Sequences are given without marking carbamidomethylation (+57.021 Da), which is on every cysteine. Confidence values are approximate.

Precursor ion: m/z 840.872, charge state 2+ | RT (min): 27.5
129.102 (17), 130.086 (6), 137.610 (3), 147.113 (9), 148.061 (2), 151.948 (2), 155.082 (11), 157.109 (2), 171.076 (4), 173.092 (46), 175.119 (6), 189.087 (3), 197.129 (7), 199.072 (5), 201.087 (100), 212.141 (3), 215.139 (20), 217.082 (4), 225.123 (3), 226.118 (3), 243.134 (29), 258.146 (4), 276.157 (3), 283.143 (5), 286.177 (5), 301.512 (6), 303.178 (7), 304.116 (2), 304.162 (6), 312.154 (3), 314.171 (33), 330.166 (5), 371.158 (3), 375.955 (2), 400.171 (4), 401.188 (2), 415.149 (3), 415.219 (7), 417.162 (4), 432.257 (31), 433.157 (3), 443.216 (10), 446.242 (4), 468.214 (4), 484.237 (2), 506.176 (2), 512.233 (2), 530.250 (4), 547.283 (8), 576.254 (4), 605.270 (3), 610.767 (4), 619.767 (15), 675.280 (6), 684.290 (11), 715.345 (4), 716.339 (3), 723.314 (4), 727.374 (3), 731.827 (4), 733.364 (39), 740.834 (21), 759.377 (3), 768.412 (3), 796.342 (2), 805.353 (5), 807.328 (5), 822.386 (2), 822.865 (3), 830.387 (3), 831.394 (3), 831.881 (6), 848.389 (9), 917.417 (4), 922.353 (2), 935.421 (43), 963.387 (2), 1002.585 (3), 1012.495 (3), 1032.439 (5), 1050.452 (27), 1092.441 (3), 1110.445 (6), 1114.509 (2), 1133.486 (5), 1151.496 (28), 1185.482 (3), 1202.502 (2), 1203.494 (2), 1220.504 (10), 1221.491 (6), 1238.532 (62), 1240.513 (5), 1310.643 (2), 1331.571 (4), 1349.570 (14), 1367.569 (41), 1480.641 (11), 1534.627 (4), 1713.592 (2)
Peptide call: AEIESTDSDWDREK
Match confidence: 99%
PTMs: none
Molecular formula: C69H105N19O30
Monoisotopic mass: 1679.7275 Da
Explained intensity: 82%
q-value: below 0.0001
Source protein: Chaperonin GroEL (groL, A0ABY6IDB0)
Position in protein: 351-364
Organism: Streptomyces peucetius
Order not shown by the fragments: none
Peak labels: 129.102 y(1)-H2O, 130.086 y(1)-NH3, 147.113 y(1), 171.076 internal-ST-H2O, 173.092 a(2), 189.087 internal-ST, 199.072 internal-ES-H2O, 201.087 b(2), 215.139 internal-EI-CO, 217.082 internal-ES, 225.123 internal-EI-H2O, 243.134 internal-EI, 258.146 y(2)-H2O, 276.157 y(2), 286.177 a(3), 304.116 internal-STD, 312.154 internal-IES-H2O, 314.171 b(3), 330.166 internal-IES, 415.219 a(4), 432.257 y(3), 433.157 internal-ESTD, 443.216 b(4), 468.214 y(7)++, 512.233 b(5)-H2O, 530.250 b(5), 547.283 y(4), 576.254 y(9)++, 610.767 y(10)-H2O++, 619.767 y(10)++, 675.280 y(11)-H2O++, 684.290 y(11)++, 715.345 y(5)-H2O, 716.339 y(5)-NH3, 731.827 y(12)-H2O++, 733.364 y(5), 740.834 y(12)++, 796.342 y(13)-H2O++, 805.353 y(13)++, 830.387 y(6)-H2O, 848.389 y(6), 917.417 y(7)-H2O, 935.421 y(7), 1032.439 y(8)-H2O, 1050.452 y(8), 1133.486 y(9)-H2O, 1151.496 y(9), 1220.504 y(10)-H2O, 1221.491 y(10)-NH3, 1238.532 y(10), 1349.570 y(11)-H2O, 1367.569 y(11), 1480.641 y(12), 1534.627 b(13)

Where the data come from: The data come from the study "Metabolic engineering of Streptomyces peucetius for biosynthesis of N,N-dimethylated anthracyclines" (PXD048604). This sample is of Streptomyces peucetius subsp. caesius origin. Digestion: trypsin. Instrument used: Q Exactive HF. Fragmentation used: HCD.